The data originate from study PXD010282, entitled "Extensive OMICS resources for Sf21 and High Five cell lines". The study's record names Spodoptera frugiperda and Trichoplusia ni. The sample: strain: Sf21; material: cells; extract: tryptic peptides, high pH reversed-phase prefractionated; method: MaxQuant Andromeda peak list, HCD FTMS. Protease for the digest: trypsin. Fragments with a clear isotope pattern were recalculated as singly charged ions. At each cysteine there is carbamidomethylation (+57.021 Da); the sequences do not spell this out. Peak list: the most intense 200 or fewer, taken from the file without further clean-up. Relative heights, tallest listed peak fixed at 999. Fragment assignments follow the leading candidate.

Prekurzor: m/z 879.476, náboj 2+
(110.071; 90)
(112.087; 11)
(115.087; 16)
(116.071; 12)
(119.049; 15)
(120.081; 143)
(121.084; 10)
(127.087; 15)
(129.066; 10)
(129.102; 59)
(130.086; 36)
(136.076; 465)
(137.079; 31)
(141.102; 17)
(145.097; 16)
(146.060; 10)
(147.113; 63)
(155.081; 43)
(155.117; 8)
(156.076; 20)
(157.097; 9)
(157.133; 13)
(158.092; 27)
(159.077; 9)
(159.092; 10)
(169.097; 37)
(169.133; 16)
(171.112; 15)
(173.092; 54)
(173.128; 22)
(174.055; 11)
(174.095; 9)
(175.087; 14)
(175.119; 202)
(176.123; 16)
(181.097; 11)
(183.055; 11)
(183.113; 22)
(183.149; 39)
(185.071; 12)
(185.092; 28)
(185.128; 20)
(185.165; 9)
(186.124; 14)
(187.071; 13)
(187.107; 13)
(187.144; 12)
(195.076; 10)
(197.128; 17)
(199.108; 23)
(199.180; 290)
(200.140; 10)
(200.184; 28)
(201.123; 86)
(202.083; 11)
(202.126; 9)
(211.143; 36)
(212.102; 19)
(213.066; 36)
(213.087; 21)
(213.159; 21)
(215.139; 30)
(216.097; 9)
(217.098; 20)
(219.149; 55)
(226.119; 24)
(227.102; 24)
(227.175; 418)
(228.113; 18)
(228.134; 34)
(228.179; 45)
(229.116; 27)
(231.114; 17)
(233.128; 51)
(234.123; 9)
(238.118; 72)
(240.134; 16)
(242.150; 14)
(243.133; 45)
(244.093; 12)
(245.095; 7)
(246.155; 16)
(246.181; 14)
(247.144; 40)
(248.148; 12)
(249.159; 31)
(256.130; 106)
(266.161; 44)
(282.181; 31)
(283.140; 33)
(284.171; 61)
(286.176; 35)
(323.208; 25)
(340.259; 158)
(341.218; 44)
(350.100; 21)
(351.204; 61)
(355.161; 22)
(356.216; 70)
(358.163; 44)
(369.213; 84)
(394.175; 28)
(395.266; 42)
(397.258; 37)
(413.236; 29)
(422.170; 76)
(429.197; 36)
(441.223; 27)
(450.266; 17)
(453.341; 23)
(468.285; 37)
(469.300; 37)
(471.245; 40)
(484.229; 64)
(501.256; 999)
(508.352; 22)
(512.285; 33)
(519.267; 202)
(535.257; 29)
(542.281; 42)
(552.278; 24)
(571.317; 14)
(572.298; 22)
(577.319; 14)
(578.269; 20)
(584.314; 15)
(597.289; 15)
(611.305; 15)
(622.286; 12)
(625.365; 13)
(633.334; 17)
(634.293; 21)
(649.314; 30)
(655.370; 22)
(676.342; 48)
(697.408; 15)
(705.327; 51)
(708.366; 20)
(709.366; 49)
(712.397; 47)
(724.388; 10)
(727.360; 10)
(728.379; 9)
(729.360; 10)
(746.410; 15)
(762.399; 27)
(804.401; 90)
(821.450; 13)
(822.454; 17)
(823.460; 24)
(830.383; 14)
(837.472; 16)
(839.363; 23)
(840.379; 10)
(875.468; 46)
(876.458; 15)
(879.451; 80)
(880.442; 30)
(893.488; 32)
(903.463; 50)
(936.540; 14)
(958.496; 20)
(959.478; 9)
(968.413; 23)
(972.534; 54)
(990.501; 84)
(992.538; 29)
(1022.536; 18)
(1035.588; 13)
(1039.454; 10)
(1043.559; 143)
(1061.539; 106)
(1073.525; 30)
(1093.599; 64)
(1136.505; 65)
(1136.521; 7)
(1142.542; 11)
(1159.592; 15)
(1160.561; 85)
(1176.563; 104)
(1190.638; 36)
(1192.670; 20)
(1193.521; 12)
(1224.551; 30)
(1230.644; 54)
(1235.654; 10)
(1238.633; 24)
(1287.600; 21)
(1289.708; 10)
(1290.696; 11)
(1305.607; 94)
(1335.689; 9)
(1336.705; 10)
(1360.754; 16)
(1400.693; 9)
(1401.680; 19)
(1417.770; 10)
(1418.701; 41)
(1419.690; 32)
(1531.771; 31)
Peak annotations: 175.119 y1 +R, 246.155 y2 +A, 519.267 y4 +W[Oxidation]A, 634.293 y5 +D, 705.327 y6 +A, 804.401 y7 +V, 903.463 y8 +V, 990.501 y9 +S, 1061.539 y10 +A, 1176.563 y11 +D, 1305.607 y12 +E, 1418.701 y13 +L, 1531.771 y14 +I, 227.175 b2 +LI, 340.259 b3 +I, 453.341 b4 +L, 697.408 b6 +ED, 158.092 y1-NH3, 501.256 y4-H2O, 1287.600 y12-H2O, 1400.693 y13-H2O, 837.472 b8-H2O, 936.540 b9-H2O, 199.180 a2, 286.176 int SVV, 356.216 int ILE, 358.163 int LED, 429.197 int LEDA, 469.300 int IILE, 471.245 int ILED, 112.087 R-NH3 immonium, 159.092 W immonium, 176.123 y1 iso1, 200.184 a2 iso1, 228.179 b2 iso1
Interpretation: LIILEDASVVADW[Oxidation]AAR, 70%
Neutral mass: 1756.937 Da